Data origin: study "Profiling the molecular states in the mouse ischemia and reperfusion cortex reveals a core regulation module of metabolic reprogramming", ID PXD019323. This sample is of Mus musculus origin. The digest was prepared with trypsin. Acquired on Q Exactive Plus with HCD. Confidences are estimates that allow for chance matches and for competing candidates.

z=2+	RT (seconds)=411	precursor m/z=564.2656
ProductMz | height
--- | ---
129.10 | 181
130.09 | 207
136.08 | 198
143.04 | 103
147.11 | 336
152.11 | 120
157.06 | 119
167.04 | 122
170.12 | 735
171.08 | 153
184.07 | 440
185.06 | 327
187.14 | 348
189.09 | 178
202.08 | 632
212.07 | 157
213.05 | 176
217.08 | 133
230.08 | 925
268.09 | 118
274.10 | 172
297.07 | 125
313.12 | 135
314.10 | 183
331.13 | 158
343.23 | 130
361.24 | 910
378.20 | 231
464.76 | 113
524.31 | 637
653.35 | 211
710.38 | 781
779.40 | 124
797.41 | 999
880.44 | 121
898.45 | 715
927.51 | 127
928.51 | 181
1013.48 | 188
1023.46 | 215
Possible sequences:
#1 NDTSGEYK[hydroxyisobutyryl]K - 90%
Modifications: hydroxyisobutyrylation on K8
Molecular formula: C47H74N12O20
Precursor mass error: +2.1 ppm
Intensity explained: 74%
Bond coverage: 8 of 8
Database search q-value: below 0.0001
Precursor neutral mass: 1126.517 Da
Order not shown by the fragments: none
What each peak is: y6 797.41 | b2 230.08 | y2 361.24 | y5 710.38 | y7 898.45 | y3 524.31 | a2 202.08 | y1 147.11 | int. YK[hydroxyisobutyryl] 378.20 | y4 653.35 | y1-NH3 130.09 | imm. Y 136.08 | y8 1013.48 | b3-NH3 314.10 | y1-H2O 129.10 | int. TS 189.09 | b2-NH3 213.05 | int. SGE 274.10 | b3 331.13 | b2-H2O 212.07 | int. TS-H2O 171.08 | b3-H2O 313.12 | int. DT 217.08 | y2-H2O 343.23 | y6-H2O 779.40 | y7-H2O 880.44